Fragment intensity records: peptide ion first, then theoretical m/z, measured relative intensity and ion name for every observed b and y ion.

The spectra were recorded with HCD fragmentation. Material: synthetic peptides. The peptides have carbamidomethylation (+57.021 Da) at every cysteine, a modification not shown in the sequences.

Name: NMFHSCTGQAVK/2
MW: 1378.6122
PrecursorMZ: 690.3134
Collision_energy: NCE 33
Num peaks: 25
147.113 39 y1
246.091 49 b2
246.181 29 y2
317.218 18 y3
393.159 23 b3
468.179 5 b8++
494.237 47 y9++
502.298 5 y5
530.218 20 b4
532.208 7 b9++
567.726 11 b10++
567.772 19 y10++
603.346 16 y6
617.250 9 b5
617.261 9 b11++
633.292 10 y11++
763.377 28 y7
850.409 100 y8
878.328 6 b7
935.350 10 b8
987.468 61 y9
1063.408 22 b9
1134.446 15 b10
1134.536 21 y10
1233.514 9 b11

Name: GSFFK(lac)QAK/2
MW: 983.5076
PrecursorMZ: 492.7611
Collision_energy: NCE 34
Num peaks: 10
145.061 17 b2
147.113 46 y1
218.150 20 y2
292.129 8 b3
346.208 25 y3
347.200 8 y5++
420.734 12 y6++
546.325 84 y4
693.393 100 y5
840.461 24 y6

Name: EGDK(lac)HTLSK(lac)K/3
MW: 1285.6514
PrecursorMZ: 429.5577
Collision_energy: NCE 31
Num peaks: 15
147.113 53 y1
187.071 3 b2
217.634 7 y3++
251.611 1 b4++
324.700 4 y5++
347.229 23 y2
393.229 25 y6++
434.261 100 y3
493.287 18 y7++
547.345 32 y4
550.801 19 y8++
579.312 29 y9++
639.273 3 b5
648.393 32 y5
785.452 9 y6

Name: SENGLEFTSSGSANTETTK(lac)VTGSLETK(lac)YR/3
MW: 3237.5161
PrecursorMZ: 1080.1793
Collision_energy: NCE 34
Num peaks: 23
175.119 23 y1
217.082 5 b2
331.125 4 b3
338.182 17 y2
388.146 7 b4
501.230 7 b5
538.298 11 y3
630.273 6 b6
639.346 23 y4
768.389 28 y5
777.341 3 b7
878.389 4 b8
881.473 14 y6
968.505 19 y7
1025.526 63 y8
1126.574 100 y9
1196.507 2 b12
1225.642 47 y10
1381.587 3 b14
1425.758 17 y11
1526.806 7 y12
1627.854 7 y13
1813.772 3 b18

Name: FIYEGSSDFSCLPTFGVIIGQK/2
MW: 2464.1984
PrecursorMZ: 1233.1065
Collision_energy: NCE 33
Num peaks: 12
147.113 10 y1
261.160 44 b2
332.193 31 y3
424.223 14 b3
445.277 40 y4
553.266 9 b4
558.361 31 y5
657.429 10 y6
714.451 36 y7
1059.620 100 y10
1172.704 14 y11
1419.766 19 y13